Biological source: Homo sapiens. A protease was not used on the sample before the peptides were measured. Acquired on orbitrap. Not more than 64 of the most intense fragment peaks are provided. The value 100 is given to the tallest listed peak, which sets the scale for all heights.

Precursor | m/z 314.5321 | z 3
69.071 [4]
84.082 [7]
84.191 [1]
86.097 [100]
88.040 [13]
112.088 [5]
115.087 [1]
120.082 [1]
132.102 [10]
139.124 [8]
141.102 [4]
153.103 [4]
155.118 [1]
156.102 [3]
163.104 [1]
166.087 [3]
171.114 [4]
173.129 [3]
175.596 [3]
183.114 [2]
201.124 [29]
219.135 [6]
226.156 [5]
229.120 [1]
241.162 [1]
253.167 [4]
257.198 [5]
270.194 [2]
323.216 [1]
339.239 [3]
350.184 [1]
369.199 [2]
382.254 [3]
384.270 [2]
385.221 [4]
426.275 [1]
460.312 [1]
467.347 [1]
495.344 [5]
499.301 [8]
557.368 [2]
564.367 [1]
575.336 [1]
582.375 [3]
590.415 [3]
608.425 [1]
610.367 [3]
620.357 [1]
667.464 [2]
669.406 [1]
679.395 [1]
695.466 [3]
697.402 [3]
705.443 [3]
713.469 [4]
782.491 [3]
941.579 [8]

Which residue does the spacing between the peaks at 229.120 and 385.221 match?
It works out to 156.101, which fits arginine (R) (residue mass 156.101).

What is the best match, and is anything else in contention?
DIRPKISL (prob. 99%)

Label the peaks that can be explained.
84.08 [imm K-NH3], 86.10 [imm L/I], 88.04 [a1], 112.09 [imm R-NH3], 132.10 [y1], 201.12 [a2], 219.14 [y2], 226.16 [int PK], 229.12 [b2], 270.19 [int IR], 339.24 [int PKI], 382.25 [int RPK], 385.22 [b3], 426.28 [int PKIS], 460.31 [y4], 495.34 [int IRPK], 557.37 [y5], 582.38 [a5], 610.37 [b5], 705.44 [b6-H2O], 713.47 [y6], 941.58 [parent]